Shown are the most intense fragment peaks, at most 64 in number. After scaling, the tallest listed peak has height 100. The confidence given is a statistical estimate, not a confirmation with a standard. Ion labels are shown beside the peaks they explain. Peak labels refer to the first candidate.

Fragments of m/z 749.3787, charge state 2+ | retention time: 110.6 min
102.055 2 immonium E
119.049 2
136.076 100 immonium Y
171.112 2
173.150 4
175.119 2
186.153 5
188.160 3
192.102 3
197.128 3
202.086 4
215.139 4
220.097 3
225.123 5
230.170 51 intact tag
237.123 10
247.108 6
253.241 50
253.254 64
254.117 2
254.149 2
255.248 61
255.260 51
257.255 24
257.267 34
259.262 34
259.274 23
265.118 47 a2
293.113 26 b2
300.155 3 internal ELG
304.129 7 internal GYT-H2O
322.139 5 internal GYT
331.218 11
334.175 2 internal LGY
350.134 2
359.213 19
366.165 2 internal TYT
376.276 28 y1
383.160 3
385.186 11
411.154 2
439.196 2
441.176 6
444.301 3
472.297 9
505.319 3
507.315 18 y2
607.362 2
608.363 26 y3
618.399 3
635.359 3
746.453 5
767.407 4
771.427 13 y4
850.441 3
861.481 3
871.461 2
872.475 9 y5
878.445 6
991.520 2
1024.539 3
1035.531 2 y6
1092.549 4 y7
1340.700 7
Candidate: YELGYTYTMK[TMT6plex] 99%
Formula: C67[13C]4H105N12[15N]O20S
Calculated monoisotopic mass: 1496.7424 Da
Mass error: +0.3 ppm
Matched intensity: 40%
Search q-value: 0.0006
From protein: Vitellogenin (MGAL_10B083961, A0A8B6F3S5)
Location: 1064-1073
Species: Mytilus galloprovincialis
Observed mass: 1496.743 Da

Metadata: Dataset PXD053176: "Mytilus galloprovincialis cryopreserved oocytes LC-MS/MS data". The sample derives from Mytilus galloprovincialis. Sample details: material: oocytes; multiplexed conditions: seawater control, DMSO 1.5 M, ethylene glycol 1.5 M, each cryoprotectant with flash freezing or monitored slow freezing; fraction: 3. Digestion enzyme: trypsin. Spectrometer: LTQ Orbitrap Elite.